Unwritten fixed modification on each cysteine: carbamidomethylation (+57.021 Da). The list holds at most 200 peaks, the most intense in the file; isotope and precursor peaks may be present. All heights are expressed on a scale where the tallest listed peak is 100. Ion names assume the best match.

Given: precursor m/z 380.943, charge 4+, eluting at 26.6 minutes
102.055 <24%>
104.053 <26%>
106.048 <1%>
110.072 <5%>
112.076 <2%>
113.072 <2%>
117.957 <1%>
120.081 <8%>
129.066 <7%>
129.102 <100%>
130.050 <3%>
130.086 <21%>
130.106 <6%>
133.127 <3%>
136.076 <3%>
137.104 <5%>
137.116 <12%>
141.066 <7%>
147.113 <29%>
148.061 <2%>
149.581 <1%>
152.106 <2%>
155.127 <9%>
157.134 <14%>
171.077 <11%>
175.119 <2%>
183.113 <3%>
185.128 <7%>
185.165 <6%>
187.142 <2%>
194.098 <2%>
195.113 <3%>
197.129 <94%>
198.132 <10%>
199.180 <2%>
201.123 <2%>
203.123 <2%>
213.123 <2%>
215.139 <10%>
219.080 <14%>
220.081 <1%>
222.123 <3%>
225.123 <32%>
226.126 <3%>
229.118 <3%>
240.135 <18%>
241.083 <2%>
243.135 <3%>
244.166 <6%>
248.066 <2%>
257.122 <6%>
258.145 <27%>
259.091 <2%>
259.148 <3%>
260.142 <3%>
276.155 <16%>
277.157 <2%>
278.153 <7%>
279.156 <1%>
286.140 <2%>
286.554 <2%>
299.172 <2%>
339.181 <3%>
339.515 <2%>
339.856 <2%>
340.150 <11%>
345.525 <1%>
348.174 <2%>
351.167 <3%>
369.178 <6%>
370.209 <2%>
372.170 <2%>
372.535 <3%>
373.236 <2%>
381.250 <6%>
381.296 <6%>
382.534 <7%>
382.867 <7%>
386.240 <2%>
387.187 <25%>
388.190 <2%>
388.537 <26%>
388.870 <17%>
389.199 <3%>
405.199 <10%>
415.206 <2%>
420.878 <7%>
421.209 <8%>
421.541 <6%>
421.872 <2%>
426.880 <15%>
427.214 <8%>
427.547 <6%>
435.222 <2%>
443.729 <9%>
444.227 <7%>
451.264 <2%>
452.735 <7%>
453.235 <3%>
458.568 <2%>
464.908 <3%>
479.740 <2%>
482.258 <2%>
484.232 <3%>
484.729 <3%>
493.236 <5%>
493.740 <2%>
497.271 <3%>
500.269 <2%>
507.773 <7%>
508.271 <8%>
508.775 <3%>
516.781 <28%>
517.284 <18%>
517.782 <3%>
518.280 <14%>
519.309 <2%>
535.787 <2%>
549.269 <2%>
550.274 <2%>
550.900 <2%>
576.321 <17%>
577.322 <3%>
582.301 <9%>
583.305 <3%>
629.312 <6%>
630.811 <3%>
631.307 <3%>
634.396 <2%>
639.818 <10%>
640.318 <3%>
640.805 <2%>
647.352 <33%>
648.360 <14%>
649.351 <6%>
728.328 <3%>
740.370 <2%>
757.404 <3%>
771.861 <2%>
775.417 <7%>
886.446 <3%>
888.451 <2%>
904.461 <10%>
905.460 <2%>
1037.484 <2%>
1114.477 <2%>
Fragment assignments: 147.113 is y1 +K, 276.155 is y2 +E, 405.199 is y3 +E, 518.280 is y4 +L, 775.417 is y6 +KE, 904.461 is y7 +E, 452.735 is y7^2+, 516.781 is y8^2+ +K, 582.301 is y9^2+ +M, 388.537 is y9^3+, 639.818 is y10^2+ +D, 426.880 is y10^3+, 243.135 is b2 +EL, 129.102 is y1-H2O, 130.086 is y1-NH3, 258.145 is y2-H2O, 387.187 is y3-H2O, 194.098 is y3-H2O^2+, 500.269 is y4-H2O, 629.312 is y5-H2O, 757.404 is y6-H2O, 886.446 is y7-H2O, 443.729 is y7-H2O^2+, 507.773 is y8-H2O^2+, 508.271 is y8-NH3^2+, 630.811 is y10-H2O^2+, 225.123 is b2-H2O, 340.150 is b3-H2O, 728.328 is b6-H2O, 493.236 is b8-H2O^2+, 550.274 is b9-NH3^2+, 102.055 is a1, 215.139 is a2, 201.123 is internal-LD-CO, 229.118 is internal-LD, 241.083 is internal-EE-H2O, 259.091 is internal-EE, 260.142 is internal-MK, 386.240 is internal-KEK, 104.053 is imm. M, 130.106 is y1-H2O isotope, 226.126 is b2-H2O isotope, 259.148 is y2-H2O isotope, 277.157 is y2 isotope, 388.190 is y3-H2O isotope, 388.870 is y9^3+ isotope, 427.214 is y10^3+ isotope, 427.547 is y10^3+ 2nd isotope, 444.227 is y7-H2O^2+ isotope, 453.235 is y7^2+ isotope, 493.740 is b8-H2O^2+ isotope, 508.775 is y8-NH3^2+ isotope, 517.284 is y8^2+ isotope, 517.782 is y8^2+ 2nd isotope, 631.307 is y10-H2O^2+ isotope, 640.318 is y10^2+ isotope, 905.460 is y7 isotope
Sequence: ELDMKEKELEEK 99%
Monoisotopic mass: 1519.7440 Da; Bonds covered: 9 of 11; Residues whose order the peaks leave open: E1-L2, K7-E8

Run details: The biological material was derived from Homo sapiens. Triplex SILAC-labelled cells treated with DMSO or lenalidomide; lysates digested, either anti-K-ε-GG (diGly) peptide enrichment or whole proteome; basic reversed-phase fractionation; LC-MS/MS on Q Exactive. The sample: extract: whole proteome; method: triplex SILAC (light/medium/heavy), basic reversed-phase fractionation, Q Exactive; silac mix: light DMSO, medium lenalidomide 1 uM, heavy lenalidomide 10 uM; fraction: 05. Proteolytic enzyme: trypsin. Spectra were acquired by HCD fragmentation.